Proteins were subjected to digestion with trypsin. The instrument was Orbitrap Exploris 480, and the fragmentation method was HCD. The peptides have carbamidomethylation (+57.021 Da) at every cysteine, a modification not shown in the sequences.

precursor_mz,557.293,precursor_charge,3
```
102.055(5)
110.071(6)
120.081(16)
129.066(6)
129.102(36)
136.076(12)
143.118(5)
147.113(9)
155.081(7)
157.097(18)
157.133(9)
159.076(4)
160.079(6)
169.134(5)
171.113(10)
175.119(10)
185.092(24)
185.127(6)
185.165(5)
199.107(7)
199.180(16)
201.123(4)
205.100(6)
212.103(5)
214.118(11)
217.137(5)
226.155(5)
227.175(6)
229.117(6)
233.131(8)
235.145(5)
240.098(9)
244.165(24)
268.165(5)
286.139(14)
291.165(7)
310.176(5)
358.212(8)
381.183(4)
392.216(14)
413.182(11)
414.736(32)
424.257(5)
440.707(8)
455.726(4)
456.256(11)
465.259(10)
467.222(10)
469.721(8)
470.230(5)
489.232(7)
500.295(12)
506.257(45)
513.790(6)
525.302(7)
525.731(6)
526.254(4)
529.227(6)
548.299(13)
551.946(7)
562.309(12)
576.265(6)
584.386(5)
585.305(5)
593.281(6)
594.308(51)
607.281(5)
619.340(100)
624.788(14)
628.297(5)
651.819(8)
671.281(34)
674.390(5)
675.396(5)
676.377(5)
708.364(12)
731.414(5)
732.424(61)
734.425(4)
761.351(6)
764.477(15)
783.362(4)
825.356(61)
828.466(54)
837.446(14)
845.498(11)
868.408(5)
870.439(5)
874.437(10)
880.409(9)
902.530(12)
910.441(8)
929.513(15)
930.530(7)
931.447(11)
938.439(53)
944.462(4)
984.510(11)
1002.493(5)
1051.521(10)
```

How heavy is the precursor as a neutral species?
The value is 1668.857 Da, the product of (m/z − 1.00728) and 3.

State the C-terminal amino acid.
The residue is lysine (K).

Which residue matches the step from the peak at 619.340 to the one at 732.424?
Difference 113.084, in line with leucine or isoleucine (L/I) (residue mass 113.084).

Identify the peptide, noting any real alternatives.
M[Oxidation]LSHGEPGLIINTGSK
Estimated confidence: secure, 99%

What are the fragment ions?
y1+ (147.113), y3+ (291.165), y4+ (392.216), y5+ (506.257), y6+ (619.340), y6++ (310.176), y7+ (732.424), y9+ (902.530), y10++ (500.295), b6+ (671.281), b8+ (825.356), b8++ (413.182), b9+ (938.439), b9++ (469.721), b10+ (1051.521), y1-H2O+ (129.102), y5-NH3+ (489.232), b6-CH4SO+ (607.281), b9-CH4SO+ (874.437), a2+ (233.131), a9+ (910.441), int(GL-CO) (143.118), int(PG) (155.081), int(TG) (159.076), int(GL) (171.113), int(LI-CO) (199.180), int(LS) (201.123), int(LI) (227.175), int(PGL) (268.165), imm E (102.055), imm H (110.071)
Probable co-eluting peptide: SPTPM[Oxidation]LINPK/2 at m/z 557.30, with b2+ (185.092), y2+ (244.165), b3+ (286.139), y6+ (731.414), y7+ (828.466), b8+ (870.439), y8+ (929.513)